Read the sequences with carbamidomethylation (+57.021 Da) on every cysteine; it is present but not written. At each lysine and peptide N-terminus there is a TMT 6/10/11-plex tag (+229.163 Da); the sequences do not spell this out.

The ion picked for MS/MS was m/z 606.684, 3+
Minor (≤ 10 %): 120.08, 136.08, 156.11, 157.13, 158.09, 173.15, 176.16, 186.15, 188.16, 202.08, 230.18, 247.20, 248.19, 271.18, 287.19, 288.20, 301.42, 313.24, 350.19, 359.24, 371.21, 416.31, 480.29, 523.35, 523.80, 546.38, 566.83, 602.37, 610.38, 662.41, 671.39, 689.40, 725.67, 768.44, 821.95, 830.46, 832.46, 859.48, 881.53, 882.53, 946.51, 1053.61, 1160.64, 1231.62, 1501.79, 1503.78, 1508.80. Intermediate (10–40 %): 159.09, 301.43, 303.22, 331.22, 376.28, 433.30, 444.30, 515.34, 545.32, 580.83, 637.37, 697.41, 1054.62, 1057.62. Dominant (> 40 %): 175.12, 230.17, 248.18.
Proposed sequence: KGNNSSNIWALR - 0.99
Molecular formula: C74[13C]8H134N22[15N]2O22 | Calculated monoisotopic mass: 1817.0314 Da | Intensity explained: 44% | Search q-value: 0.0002 | Organism: Mus musculus | Precursor neutral mass: 1817.030 Da
Ions assigned:
158.09,y1-NH3+
159.09,W immonium
175.12,y1+
230.17,tag ion
271.18,y2-NH3+
288.20,y2+
359.24,y3+
371.21,internal IWA
480.29,b5++
523.80,b6++
545.32,y4+
580.83,b7++
637.37,b8++
859.48,y7+
946.51,y8+
1160.64,b7+
1231.62,y11+

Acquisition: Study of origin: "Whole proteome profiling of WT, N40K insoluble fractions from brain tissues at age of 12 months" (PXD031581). The sample analysed here came from Mus musculus. Recorded for this sample: run type: fraction series; material: hippocampus; time: 12 months of age; extract: RIPA-insoluble fraction (8 M urea, 2% SDS); tmt mix: wild type and N40K transgenic; fraction: 28. Digestion was done with trypsin. Fragment spectra were generated by HCD and measured on Q Exactive HF.